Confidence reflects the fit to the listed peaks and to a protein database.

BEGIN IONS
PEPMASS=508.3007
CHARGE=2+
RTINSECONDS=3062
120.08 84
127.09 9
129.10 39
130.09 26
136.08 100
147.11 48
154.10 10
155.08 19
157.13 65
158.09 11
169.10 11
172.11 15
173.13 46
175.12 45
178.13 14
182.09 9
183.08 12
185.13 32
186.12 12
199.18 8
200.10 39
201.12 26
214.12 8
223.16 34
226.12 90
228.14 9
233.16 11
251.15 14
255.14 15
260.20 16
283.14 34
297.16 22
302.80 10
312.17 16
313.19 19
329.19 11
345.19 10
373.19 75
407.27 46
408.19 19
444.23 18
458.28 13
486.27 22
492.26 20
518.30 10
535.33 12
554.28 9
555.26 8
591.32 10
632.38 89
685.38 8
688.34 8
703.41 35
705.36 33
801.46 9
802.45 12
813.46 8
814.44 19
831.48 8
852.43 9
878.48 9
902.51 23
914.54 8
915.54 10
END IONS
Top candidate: IAQAPQFLK, very high
Modified residues: none | Elemental formula: C48H78N12O12 | Monoisotopic mass: 1014.5862 Da | Share of listed intensity explained: 46% | Cleavages seen: 8 of 8 | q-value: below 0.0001 | From protein: Probable septum site-determining protein MinC (minC, B4EVV7) | Residues: 36-44 | Protein's organism: Proteus mirabilis | Order not fixed by the main ion series: none
Explained peaks: 632.38 [y5]; 120.08 [immonium F]; 373.19 [int(PQF)]; 157.13 [a2]; 147.11 [y1]; 407.27 [y3]; 129.10 [y1-H2O]; 703.41 [y6]; 185.13 [b2]; 130.09 [y1-NH3]; 902.51 [y8]; 297.16 [int(QAP)]; 486.27 [int(PQFL)]; 814.44 [y7-NH3]; 313.19 [b3]; 444.23 [int(APQF)]; 260.20 [y2]; 535.33 [y4]; 518.30 [y4-NH3]; 591.32 [b6-H2O]; 831.48 [y7]

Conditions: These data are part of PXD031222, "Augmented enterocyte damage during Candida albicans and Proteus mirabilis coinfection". Organisms in this study: Candida albicans and Proteus mirabilis HI4320. The sample: strain: HI4320; medium: KBM cell culture medium; treatment: none (unconditioned medium); time: 5 h. Peptides were generated by digestion with trypsin. Run on Q Exactive HF.